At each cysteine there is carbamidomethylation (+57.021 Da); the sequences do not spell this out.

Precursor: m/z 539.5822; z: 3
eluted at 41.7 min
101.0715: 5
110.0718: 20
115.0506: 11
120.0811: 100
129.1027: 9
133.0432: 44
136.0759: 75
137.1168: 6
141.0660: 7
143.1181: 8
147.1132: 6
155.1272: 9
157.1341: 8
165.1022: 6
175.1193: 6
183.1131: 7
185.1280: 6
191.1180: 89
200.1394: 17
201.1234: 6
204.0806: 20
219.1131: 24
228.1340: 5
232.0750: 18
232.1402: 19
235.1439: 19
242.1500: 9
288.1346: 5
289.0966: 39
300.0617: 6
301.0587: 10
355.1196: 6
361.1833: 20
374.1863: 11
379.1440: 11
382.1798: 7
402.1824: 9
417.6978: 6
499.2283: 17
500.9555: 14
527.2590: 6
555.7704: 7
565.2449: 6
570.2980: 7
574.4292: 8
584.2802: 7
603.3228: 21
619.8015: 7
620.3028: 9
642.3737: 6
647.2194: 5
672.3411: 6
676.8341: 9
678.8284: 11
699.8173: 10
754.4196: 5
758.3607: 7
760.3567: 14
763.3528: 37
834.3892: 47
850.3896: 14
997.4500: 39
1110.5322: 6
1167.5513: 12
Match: AFCAGLYACKEGRN
Confidence: secure
Modifications: only the fixed ones
Monoisotopic mass: 1615.7235 Da
Precursor error: +0.8 ppm
Taxon: Homo sapiens
Neutral mass: 1615.725 Da
Annotated peaks:
120.0811,imm. F
191.1180,a2
136.0759,imm. Y
834.3892,y7
133.0432,imm. C(cam)
289.0966,internal CAG
997.4500,y8
763.3528,y6
219.1131,b2
603.3228,y5
204.0806,internal CA-28
232.0750,internal CA
499.2283,y8^2
1167.5513,y10
115.0506,y1-18
379.1440,b3
699.8173,y12^2
620.3028,y11^2 M+1
402.1824,internal CAGL
242.1500,internal AGL
584.2802,y10^2
555.7704,y9^2
619.8015,y11^2
382.1798,y6^2
1110.5322,y9
417.6978,y7^2

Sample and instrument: The sample was prepared from Homo sapiens. Fragmentation was carried out by HCD.